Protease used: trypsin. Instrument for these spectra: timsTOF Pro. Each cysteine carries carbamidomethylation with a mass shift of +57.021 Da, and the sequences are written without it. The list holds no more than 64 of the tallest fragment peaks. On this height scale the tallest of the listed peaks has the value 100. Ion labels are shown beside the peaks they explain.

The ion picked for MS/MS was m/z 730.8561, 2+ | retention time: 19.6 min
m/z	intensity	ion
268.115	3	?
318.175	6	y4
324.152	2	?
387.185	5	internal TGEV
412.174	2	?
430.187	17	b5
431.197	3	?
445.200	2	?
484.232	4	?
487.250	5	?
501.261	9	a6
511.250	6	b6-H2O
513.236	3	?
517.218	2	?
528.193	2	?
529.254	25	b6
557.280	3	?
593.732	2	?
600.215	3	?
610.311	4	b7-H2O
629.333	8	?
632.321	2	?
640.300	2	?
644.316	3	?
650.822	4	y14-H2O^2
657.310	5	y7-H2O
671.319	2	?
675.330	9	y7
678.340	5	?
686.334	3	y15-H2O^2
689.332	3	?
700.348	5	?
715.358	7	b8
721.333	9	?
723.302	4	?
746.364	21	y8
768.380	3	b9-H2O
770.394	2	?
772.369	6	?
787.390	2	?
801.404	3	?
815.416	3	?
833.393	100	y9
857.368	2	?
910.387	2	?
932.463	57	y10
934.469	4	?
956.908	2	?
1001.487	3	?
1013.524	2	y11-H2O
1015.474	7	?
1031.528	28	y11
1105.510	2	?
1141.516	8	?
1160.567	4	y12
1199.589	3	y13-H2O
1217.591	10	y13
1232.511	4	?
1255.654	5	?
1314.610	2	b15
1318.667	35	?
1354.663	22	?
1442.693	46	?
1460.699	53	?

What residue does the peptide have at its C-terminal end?
It is lysine (K).

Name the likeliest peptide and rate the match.
AATGEVVSAEDLGGGK
Conf.: secure, 99%